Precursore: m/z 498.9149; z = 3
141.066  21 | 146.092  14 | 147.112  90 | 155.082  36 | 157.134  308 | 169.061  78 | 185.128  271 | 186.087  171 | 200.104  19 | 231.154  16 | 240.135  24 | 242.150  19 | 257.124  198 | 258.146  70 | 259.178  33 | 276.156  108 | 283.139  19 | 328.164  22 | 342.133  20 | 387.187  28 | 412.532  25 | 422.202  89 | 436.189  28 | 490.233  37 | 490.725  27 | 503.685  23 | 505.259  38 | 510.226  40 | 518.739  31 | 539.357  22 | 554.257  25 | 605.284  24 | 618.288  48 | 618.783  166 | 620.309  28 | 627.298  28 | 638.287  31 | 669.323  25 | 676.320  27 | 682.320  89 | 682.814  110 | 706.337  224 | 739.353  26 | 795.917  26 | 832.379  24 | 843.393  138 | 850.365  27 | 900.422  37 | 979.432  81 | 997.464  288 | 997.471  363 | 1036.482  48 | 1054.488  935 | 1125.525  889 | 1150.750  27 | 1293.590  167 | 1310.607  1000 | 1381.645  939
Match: IAGQAGPGHSNTQEK [almost certain, 99%]
Mods: none | Formula: C61H99N21O23 | Bond coverage: 12 of 14 | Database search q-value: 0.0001 | Protein match: Ribonucleoprotein PTB-binding 2 (RAVER2, Q9HCJ3) | Residues: 496-510 | Species: Homo sapiens | Specificity: one end was not made by the enzyme
Peak identities:
  147.112 y1
  155.082 internal GP
  157.134 a2
  185.128 b2
  186.087 internal GQ
  200.104 internal QA
  242.150 b3
  257.124 internal AGQ
  258.146 y2-H2O
  276.156 y2
  283.139 internal AGPG
  387.187 y3-NH3
  422.202 y7++
  490.233 y9-H2O++
  490.725 y9-NH3++
  505.259 y4
  518.739 y10-H2O++
  554.257 y11-H2O++
  618.288 y12-H2O++
  618.783 y12-NH3++
  627.298 y12++
  682.320 y14-H2O++
  682.814 y14-NH3++
  706.337 y6
  843.393 y7
  900.422 y8
  997.471 y9
  1036.482 y10-H2O
  1054.488 y10
  1125.525 y11
  1293.590 y13-NH3
  1310.607 y13
  1381.645 y14

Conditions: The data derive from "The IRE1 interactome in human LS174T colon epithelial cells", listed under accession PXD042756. Sample species: Homo sapiens. Recorded for this sample: strain: LS174T; material: colon epithelial cell line. The proteins underwent trypsin digestion. Instrument for these spectra: Q Exactive. Peaks come from MaxQuant's processed lists, in which most multiply charged fragments are given as 1+.